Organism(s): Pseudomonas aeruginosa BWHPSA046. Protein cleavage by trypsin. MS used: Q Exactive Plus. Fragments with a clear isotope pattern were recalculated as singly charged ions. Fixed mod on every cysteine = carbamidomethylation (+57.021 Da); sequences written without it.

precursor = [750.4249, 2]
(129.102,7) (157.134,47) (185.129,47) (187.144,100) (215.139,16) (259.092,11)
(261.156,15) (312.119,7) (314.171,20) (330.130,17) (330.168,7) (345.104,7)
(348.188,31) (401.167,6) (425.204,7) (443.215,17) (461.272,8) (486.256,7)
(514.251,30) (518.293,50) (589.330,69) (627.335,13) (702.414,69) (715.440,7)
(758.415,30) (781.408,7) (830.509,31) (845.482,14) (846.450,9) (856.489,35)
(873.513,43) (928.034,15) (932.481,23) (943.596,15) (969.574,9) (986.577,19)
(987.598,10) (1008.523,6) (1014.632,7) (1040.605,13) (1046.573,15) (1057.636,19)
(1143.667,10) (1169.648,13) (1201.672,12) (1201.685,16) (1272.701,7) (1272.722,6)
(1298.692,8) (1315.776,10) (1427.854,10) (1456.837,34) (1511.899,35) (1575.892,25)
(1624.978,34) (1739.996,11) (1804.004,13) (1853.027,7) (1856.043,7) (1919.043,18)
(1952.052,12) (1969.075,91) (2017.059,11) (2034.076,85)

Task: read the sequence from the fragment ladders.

The precursor appears at m/z 750.4249 with charge 2+; its neutral mass is 1498.835 Da.

Reading the y ions from the C-terminus, with water plus a proton (19.018) as the start:
y? 261.156: +242.138 = a mass that would fit E + L/I, or K + N
y? 348.188: +87.032 = S
y? 461.272: +113.084 = L/I
y? 518.293: +57.021 = G
y? 589.330: +71.037 = A
y? 702.414: +113.084 = L/I
y? 873.513: +171.099 = K(+43.01)
y? 1057.636: +184.123 = a mass that would fit A + L/I
Taking the last y ion from MH+ leaves 442.21 = an unassigned stretch

Reading from the N-terminal end, the b series starts at a proton (1.007):
b2 185.129: +184.122 = a mass that would fit A + L/I
b3 314.171: +129.042 = E
b4 443.215: +129.044 = E
b5 514.251: +71.036 = A
b6 627.335: +113.084 = L/I

So far the sequence reads (184.122 Da)EEALK(carb)LAGLS(242.138 Da), with masses in place of the unread parts. Leu and Ile weigh the same, so both are written L.

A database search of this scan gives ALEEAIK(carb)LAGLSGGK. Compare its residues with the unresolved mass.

184.122 = AL (calculated 184.121)
242.138 = GGK (calculated 242.138)
The peptide's calculated mass is 1498.836 Da.

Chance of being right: 90%
Peak labels:
- y1-H2O, 129.102
- a2, 157.134
- b2, 185.129
- int EE, 259.092
- y3, 261.156
- int EEA-H2O, 312.119
- b3, 314.171
- int EEA, 330.130
- y4, 348.188
- b4-H2O, 425.204
- b4, 443.215
- y5, 461.272
- a5, 486.256
- b5, 514.251
- y6, 518.293
- y7, 589.330
- b6, 627.335
- y8, 702.414
- b7-NH3, 781.408
- y9-NH3, 856.489
- y9, 873.513
- y10-NH3, 969.574
- y11-NH3, 1040.605
- y11, 1057.636
- y12-NH3, 1169.648
- y13-NH3, 1298.692